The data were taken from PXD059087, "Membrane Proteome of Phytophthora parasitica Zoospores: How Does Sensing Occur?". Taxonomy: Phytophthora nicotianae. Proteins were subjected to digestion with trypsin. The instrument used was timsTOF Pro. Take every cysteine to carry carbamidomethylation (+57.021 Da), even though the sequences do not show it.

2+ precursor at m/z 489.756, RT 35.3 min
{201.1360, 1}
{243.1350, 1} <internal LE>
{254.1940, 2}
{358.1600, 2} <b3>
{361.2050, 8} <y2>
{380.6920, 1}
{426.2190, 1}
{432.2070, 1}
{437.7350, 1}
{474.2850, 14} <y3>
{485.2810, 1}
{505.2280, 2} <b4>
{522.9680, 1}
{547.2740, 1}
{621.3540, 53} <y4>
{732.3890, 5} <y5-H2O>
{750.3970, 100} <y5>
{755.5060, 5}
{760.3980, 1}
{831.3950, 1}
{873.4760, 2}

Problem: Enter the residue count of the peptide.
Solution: The peptide is 7 residues long.

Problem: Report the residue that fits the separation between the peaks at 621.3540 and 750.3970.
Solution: Observed 129.0430, residue mass 129.0426, matched to glutamate (E).

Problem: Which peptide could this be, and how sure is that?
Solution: DLEFIWR
Confidence in the match: 0.98
Close rivals: n/a

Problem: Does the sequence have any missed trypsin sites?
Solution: Missed sites: 0.

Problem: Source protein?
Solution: Alpha-mannosidase (L917_08049, W2L8Z6), residues 225 to 231; the same sequence is also encoded elsewhere (other genes: 4).